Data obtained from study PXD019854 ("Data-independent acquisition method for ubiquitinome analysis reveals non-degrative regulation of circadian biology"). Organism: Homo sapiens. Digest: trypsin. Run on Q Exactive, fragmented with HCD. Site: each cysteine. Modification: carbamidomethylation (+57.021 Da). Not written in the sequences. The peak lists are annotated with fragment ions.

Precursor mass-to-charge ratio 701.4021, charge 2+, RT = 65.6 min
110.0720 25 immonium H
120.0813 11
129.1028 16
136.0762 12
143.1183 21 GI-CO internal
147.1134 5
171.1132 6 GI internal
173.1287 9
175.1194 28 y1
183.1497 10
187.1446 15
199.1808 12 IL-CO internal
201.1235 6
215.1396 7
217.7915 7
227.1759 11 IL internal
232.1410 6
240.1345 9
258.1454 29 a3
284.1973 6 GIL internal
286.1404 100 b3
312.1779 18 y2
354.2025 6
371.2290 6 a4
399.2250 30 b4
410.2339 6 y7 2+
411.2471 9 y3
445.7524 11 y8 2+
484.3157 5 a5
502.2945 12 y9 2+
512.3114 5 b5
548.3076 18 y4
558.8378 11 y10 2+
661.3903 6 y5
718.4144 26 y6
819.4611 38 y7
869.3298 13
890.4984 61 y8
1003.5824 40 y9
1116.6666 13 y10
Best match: DGILLATGLHVHR
Match confidence: 99%
Calculated monoisotopic mass: 1400.7888 Da | Error: +0.6 ppm | Bonds covered: 10 of 12 | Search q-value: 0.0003 | Residues the ladder does not order: D1-I3